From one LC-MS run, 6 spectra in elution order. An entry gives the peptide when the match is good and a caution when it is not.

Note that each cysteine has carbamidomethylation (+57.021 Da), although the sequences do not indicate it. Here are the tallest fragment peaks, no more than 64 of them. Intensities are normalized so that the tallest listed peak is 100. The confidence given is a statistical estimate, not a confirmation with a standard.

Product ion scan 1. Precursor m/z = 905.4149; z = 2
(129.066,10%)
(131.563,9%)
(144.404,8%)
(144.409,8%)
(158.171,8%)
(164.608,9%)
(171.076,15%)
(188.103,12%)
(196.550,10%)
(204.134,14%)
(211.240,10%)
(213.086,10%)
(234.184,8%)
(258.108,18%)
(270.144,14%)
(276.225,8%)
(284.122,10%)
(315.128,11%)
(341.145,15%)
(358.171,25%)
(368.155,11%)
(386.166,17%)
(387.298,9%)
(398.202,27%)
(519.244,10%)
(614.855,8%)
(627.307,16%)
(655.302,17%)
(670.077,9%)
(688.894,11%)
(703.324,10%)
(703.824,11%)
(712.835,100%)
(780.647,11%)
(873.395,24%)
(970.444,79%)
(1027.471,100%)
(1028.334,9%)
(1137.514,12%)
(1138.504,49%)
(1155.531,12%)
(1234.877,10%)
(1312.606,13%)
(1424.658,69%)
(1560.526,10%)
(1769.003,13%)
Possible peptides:
1. GEAGAP(+15.99)GVQGPP(+15.99)GPSGEEGK | 0.70
Matched peaks: y2 +GK = 204.13, y5 +GEE = 519.24, y7 +PS = 703.32, y9 +P(+15.99)G = 873.40, y10 +P = 970.44, y11 +G = 1027.47, y12 +Q = 1155.53, y15 +P(+15.99)GV = 1424.66, y15^2 = 712.84, b3 +GEA = 258.11, b4 +G = 315.13, b5 +A = 386.17, b8 +P(+15.99)GV = 655.30, y12-18 = 1137.51, y12-17 = 1138.50, y15-18^2 = 703.82, b5-18 = 368.16, a5 = 358.17, a8 = 627.31, int. AG = 129.07, int. P(+15.99)G = 171.08, int. P(+15.99)GV = 270.14, int. P(+15.99)GVQ = 398.20

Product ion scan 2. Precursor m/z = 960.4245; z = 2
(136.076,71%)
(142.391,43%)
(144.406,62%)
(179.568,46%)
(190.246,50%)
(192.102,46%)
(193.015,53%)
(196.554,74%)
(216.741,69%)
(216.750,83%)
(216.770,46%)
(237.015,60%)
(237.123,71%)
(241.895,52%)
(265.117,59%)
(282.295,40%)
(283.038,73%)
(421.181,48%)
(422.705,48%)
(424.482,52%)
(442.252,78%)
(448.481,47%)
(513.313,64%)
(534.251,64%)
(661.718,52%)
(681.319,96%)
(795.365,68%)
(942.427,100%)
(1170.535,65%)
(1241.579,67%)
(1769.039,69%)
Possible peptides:
1. YTGNNEADLFNFNTN(+0.98)GK | 0.70
2. YTGNNEADLFNFN(+0.98)TNGK | 0.15
The doubt is over which residue is modified.
Species: Sparus aurata
Matched peaks (best match): y5 = 534.25, y6 +F = 681.32, y7 +N = 795.37, y8 +F = 942.43, y10 +DL = 1170.54, y11 +A = 1241.58, b2 +YT = 265.12, a2 = 237.12, Imm-Y = 136.08

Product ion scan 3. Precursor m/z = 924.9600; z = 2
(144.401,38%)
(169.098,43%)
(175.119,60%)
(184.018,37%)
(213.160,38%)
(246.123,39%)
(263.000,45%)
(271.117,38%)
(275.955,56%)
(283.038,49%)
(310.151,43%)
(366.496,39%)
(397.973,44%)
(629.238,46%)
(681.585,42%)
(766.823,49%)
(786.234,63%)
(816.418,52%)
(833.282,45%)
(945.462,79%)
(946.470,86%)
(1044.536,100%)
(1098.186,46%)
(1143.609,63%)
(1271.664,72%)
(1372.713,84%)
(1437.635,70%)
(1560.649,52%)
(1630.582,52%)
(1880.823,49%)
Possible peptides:
1. YGPASTQVVEALENVDR as its M+1 isotope | 0.90
Molecular formula: C79H126N22O29
Theoretical neutral mass: 1846.9061 Da
Species: Sparus aurata
Matched peaks: y1 +R = 175.12, y7 = 816.42, y8 +E = 945.46, y9 +V = 1044.54, y10 +V = 1143.61, y11 +Q = 1271.66, y12 +T = 1372.71, y8+i = 946.47

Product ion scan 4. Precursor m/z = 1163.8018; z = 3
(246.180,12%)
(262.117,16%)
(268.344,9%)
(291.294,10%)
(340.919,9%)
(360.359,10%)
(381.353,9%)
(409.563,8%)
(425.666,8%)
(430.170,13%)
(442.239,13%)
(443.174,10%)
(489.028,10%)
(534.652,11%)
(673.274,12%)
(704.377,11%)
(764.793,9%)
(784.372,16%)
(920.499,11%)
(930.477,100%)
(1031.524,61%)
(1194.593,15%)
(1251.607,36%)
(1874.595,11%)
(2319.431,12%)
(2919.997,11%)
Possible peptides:
1. FDAGWCSMGASSNPCSDTFCGYTPESEIEVK | 0.60
Matched peaks: y2 +VK = 246.18, y6 = 704.38, y8 +PE = 930.48, y9 +T = 1031.52, y10 +Y = 1194.59, y11 +G = 1251.61, int. DAGW = 430.17, int. PESE = 443.17

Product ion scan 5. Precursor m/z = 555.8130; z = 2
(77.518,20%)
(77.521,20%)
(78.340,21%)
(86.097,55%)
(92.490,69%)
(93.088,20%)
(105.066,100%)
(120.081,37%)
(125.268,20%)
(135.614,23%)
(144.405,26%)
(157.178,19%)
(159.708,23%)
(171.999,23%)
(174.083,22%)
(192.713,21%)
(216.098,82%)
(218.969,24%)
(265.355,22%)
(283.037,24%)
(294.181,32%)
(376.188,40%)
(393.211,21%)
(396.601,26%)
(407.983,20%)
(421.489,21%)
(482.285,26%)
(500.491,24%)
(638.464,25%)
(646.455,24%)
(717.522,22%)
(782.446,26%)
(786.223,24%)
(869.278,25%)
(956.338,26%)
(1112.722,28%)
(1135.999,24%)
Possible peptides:
1. SQILDFLFK | 0.35
Matched peaks: y2 +FK = 294.18, y6 = 782.45, b2 +SQ = 216.10, int. LDF = 376.19, Imm-L/I = 86.10, Imm-F = 120.08

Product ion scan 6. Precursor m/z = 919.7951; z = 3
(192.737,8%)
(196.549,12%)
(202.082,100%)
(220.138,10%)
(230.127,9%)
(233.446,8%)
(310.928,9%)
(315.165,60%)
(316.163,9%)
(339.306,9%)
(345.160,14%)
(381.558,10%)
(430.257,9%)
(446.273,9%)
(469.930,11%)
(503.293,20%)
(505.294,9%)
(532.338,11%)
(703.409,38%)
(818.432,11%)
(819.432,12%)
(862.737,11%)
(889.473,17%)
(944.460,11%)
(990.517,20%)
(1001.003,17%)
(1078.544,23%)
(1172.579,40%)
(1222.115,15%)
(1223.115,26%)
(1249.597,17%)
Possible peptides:
1. SNLVGMGVIPLEYLSGDTADSLGLTGR + a sodium ion in place of a proton (+21.982 Da) (site open) | 0.40
Matched peaks: y4 = 446.27, y5 +G = 503.29, y7 +SL = 703.41, y8 +D = 818.43, y9 +A = 889.47, y10 +T = 990.52, y13 +SGD = 1249.60, y21^2 = 1078.54, y23^2 +GM = 1172.58, y24^2 +V = 1222.12, b2 +SN = 202.08, b3 +L = 315.17, y3-17 = 316.16, int. VGMG = 345.16

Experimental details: The sample was obtained from Sparus aurata. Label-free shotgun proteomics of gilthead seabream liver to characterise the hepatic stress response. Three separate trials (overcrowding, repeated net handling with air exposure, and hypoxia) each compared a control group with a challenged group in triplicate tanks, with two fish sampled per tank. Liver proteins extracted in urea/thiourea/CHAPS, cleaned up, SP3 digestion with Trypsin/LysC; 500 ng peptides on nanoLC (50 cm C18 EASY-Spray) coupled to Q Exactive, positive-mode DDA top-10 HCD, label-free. Digestion: trypsin. The instrument was Q Exactive.